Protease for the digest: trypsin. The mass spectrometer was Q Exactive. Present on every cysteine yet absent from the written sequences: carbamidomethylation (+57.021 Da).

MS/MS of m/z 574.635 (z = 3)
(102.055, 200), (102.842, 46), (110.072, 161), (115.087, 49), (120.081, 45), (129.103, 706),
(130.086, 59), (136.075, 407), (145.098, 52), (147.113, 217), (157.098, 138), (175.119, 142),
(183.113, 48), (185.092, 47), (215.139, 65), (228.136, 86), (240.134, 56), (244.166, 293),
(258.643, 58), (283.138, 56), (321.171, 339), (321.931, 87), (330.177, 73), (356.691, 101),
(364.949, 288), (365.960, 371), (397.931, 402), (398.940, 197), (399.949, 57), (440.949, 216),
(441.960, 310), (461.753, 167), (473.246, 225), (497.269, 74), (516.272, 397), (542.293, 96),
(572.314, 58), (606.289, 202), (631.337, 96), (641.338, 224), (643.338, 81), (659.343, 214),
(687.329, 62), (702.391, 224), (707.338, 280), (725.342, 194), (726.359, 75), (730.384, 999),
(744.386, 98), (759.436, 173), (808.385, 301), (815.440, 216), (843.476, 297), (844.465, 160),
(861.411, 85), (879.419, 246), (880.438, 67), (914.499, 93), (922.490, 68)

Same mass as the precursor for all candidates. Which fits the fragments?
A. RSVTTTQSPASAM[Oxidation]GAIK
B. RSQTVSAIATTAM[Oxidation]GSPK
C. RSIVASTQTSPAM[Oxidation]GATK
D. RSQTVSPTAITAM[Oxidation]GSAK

B, which is RSQTVSAIATTAM[Oxidation]GSPK. Counting the matched b and y ions gives 1 for A, 13 for B, 4 for C and 5 for D.

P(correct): 99%
Matched peaks: 129.10 y1-H2O, 130.09 y1-NH3, 147.11 y1, 157.10 y3-H2O^2, 185.09 SP internal, 244.17 y2, 321.17 b6-H2O^2, 330.18 b6^2, 356.69 b7-H2O^2, 473.25 b4, 542.29 y6-CH4SO, 572.31 b5, 606.29 y6, 641.34 b6-H2O, 643.34 y7-CH4SO, 659.34 b6, 702.39 a7, 707.34 y7, 730.38 b7, 744.39 y8-CH4SO, 808.39 y8, 843.48 b8, 861.41 y9-H2O, 879.42 y9, 914.50 b9